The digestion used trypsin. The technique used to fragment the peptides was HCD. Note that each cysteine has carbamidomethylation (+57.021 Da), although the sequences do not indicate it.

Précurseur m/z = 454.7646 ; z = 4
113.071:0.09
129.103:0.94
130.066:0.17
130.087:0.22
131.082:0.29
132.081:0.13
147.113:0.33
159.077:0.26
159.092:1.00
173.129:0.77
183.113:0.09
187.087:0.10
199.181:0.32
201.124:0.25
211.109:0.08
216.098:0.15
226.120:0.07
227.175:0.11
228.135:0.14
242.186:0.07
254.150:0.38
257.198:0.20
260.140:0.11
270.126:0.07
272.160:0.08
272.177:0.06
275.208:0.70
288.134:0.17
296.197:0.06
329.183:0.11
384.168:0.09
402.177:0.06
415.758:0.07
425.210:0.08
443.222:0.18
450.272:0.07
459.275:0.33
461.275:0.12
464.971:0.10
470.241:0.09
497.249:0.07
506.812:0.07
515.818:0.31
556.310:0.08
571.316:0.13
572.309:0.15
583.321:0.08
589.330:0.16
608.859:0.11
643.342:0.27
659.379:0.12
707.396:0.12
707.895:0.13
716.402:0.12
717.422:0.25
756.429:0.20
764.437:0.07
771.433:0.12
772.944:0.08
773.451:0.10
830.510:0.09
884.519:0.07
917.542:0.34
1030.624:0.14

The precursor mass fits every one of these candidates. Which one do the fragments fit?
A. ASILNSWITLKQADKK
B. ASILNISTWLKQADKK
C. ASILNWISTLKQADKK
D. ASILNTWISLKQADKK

Candidate D, ASILNTWISLKQADKK. Number of matched b and y ions: 13 for A, 13 for B, 13 for C and 17 for D.

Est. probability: 0.99
Explained peaks:
y1-H2O	129.103
y1-NH3	130.087
a2	131.082
y1	147.113
b2	159.077
immonium W	159.092
internal SI-CO	173.129
internal SI-H2O	183.113
internal IL-CO	199.181
internal SI	201.124
internal NT	216.098
internal IL	227.175
internal LN	228.135
internal LK	242.186
b3-H2O	254.150
y2-H2O	257.198
internal TW-CO	260.140
internal TW-H2O	270.126
b3	272.160
y2	275.208
internal TW	288.134
internal LNT	329.183
internal NTW-H2O	384.168
internal NTW	402.177
y7^2	415.758
internal KQAD	443.222
y8-H2O^2	450.272
y8^2	459.275
y4	461.275
y9-H2O^2	506.812
y9^2	515.818
y5-H2O	571.316
y5-NH3	572.309
y5	589.330
y10^2	608.859
y11^2	659.379
y12-H2O^2	707.396
y12-NH3^2	707.895
y12^2	716.402
y6	717.422
y13-NH3^2	764.437
y13^2	772.944
y13^2 13C	773.451
y7	830.510
y8	917.542
y9	1030.624